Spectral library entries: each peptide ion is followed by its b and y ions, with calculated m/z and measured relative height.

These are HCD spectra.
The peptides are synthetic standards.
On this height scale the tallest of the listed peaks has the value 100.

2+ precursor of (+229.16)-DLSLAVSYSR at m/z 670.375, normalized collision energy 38
175.1190	70	y1
262.1510	13	y2
345.1971	96	b1
425.2143	7	y3
458.2812	33	b2
512.2463	15	y4
545.3132	44	b3
611.3148	11	y5
658.3973	63	b4
682.3519	24	y6
729.4344	100	b5
795.4359	16	y7
828.5028	38	b6
882.4680	34	y8
915.5349	27	b7
995.5520	55	y9
1078.5981	2	b8
1165.6302	9	b9

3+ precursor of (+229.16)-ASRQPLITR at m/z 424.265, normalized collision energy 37
175.1190	76	y1
272.6739	51	b3++
276.1666	23	y2
300.1974	10	y5++
301.2073	18	b1
336.7032	27	b4++
385.2296	10	b5++
388.2393	19	b2
389.2507	40	y3
441.7716	43	b6++
442.2773	13	y7++
485.7932	6	y8++
498.3136	17	b7++
502.3347	47	y4
544.3405	28	b3
548.8375	15	b8++
599.3875	100	y5
727.4461	25	y6
882.5359	4	b6
883.5472	2	y7

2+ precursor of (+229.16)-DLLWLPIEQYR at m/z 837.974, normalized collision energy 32
175.1190	30	y1
338.1823	6	y2
345.1971	71	b1
458.2812	65	b2
466.2408	30	y3
571.3653	100	b3
595.2834	6	y4
708.3675	2	y5
757.4446	81	b4
805.4203	95	y6
870.5287	97	b5
918.5043	45	y7
967.5814	3	b6
1080.6655	7	b7
1104.5836	56	y8
1209.7081	9	b8
1217.6677	26	y9
1330.7518	23	y10
1337.7666	4	b9
1500.8300	4	b10

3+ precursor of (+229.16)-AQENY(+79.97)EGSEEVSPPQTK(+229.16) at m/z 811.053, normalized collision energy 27
351.7210	9	y4++
376.2757	5	y1
400.2474	100	y5++
443.7634	16	y6++
477.3234	3	y2
672.3514	3	b4
702.4348	15	y4
799.4875	43	y5
886.5195	19	y6
915.3811	4	b5
1044.4237	8	b6
1101.4452	6	b7
1188.4772	4	b8
1317.5198	5	b9
1446.5624	6	b10
1545.6307	5	b11
1632.6628	5	b12

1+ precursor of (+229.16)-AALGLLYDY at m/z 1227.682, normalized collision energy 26
301.2073	9	b1
372.2444	16	b2
485.3285	31	b3
542.3500	24	b4
655.4340	61	b5
768.5181	88	b6
856.4451	2	y7
927.4822	2	y8
931.5814	48	b7
1046.6084	100	b8

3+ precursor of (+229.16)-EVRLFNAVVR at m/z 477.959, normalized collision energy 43
175.1190	100	y1
274.1874	18	y2
307.6948	22	b3++
359.2128	43	b1
364.2368	3	b4++
373.2558	14	y3
437.7710	10	b5++
444.2929	23	y4
458.2812	23	b2
487.7983	3	y8++
494.7925	56	b6++
530.3110	36	b7++
537.3326	29	y9++
558.3358	30	y5
579.8453	10	b8++
629.3795	4	b9++
705.4042	20	y6
818.4883	13	y7
988.5778	2	b6
1059.6149	3	b7

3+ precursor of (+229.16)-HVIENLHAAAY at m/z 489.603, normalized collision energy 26
182.0812	57	y1
184.1182	1	b1++
233.6524	9	b2++
253.1183	17	y2
290.1944	10	b3++
354.7157	8	b4++
367.2291	42	b1
411.7372	22	b5++
466.2975	67	b2
468.2792	13	b6++
532.2514	6	y5
536.8087	53	b7++
572.3273	61	b8++
579.3816	6	b3
607.8458	100	b9++
643.3644	76	b10++
645.3355	4	y6
759.3784	12	y7
822.4671	10	b5
888.4210	33	y8
935.5512	33	b6
1001.5051	8	y9

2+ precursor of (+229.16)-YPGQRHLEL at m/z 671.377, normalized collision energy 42
261.1445	3	y2
393.2336	100	b1
416.2374	25	b5++
475.2643	3	y8++
484.7668	9	b6++
490.2863	5	b2
511.2875	16	y4
541.3088	8	b7++
547.3077	18	b3
605.8301	8	b8++
667.3886	5	y5
675.3663	21	b4
831.4675	4	b5
852.4686	6	y7
949.5214	75	y8

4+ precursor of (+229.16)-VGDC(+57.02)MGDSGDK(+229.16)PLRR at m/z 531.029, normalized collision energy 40
175.1190	54	y1
271.1821	11	y4++
300.2098	28	y5+++
329.2386	12	b1
331.2201	5	y2
357.5592	1	y7+++
386.2601	14	b2
386.5699	24	y8+++
443.9194	3	y10+++
449.8110	25	y5++
501.2870	100	b3
535.8352	3	y7++
540.9431	2	y12+++
541.3569	3	y4
579.3513	24	y8++
636.8647	5	y9++
661.3177	45	b4
665.3754	20	y10++
730.8957	4	y11++
792.3582	2	b5
896.9352	3	y14++
964.4066	7	b7
1223.4871	3	b10

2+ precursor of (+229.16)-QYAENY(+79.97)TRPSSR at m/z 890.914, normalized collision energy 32
175.1190	21	y1
262.1510	7	y2
358.2288	100	b1
446.2358	57	y4
521.2921	49	b2
592.3292	35	b3
602.3369	7	y5
668.3002	8	b8++
703.3846	8	y6
712.3037	12	y11++
721.3718	30	b4
803.8586	18	b11++
835.4147	13	b5
946.4142	11	y7
1060.4572	27	y8
1078.4445	9	b6
1189.4998	13	y9
1260.5369	22	y10
1335.5931	14	b8
1423.6002	28	y11

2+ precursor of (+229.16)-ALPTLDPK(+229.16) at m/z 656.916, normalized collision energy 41
301.2073	62	b1
376.2757	12	y1
414.2914	31	b2
473.3285	100	y2
511.3441	1	b3
588.3555	3	y3
612.3918	4	b4
725.4759	2	b5
802.4872	1	y5
840.5028	10	b6
899.5400	4	y6

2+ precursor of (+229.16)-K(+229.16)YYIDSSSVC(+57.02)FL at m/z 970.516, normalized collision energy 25
279.1703	5	y2
439.2010	20	y3
538.2694	2	y4
587.4281	3	b1
614.8525	3	b6++
625.3014	1	y5
658.3685	5	b7++
701.8846	21	b8++
750.4915	2	b2
751.4188	38	b9++
799.3655	5	y7
831.4341	100	b10++
904.9683	65	b11++
913.5547	3	b3
1026.6388	6	b4
1141.6658	13	b5
1228.6978	3	b6
1315.7299	4	b7
1402.7618	7	b8
1501.8303	15	b9
1661.8610	2	b10